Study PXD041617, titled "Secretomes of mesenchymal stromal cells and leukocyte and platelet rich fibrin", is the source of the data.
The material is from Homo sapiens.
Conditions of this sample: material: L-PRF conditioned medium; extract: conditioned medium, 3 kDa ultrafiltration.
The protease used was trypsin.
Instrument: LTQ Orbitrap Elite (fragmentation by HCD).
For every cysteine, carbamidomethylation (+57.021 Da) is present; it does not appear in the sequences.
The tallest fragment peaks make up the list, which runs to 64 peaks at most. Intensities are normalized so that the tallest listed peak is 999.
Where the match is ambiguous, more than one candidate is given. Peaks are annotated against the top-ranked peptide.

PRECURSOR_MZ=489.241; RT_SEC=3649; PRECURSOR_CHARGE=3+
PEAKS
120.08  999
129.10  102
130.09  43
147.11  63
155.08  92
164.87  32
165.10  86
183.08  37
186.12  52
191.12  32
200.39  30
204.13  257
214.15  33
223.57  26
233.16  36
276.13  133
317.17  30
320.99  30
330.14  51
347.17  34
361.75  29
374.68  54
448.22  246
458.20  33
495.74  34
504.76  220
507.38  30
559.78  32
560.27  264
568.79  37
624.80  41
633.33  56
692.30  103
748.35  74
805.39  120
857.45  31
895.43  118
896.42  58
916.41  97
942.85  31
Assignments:
147.11	y1 +K
204.13	y2 +G
633.33	y6
317.17	y6++
748.35	y7 +D
374.68	y7++
895.43	y8 +F
448.22	y8++
504.76	y9++ +L
568.79	y10++ +Q
183.08	b2 +[-18.0106]-EA
330.14	b3 +F
458.20	b4 +Q
129.10	y1-H2O
130.09	y1-NH3
186.12	y2-H2O
559.78	y10-H2O++
560.27	y10-NH3++
155.08	a2
276.13	int. FQ
347.17	int. AFQ
120.08	immonium F
ID: [-18.0106]-EAFQLFDRTGDGK
Match probability: 0.70
Next best: nothing close
Measured neutral mass: 1464.701 Da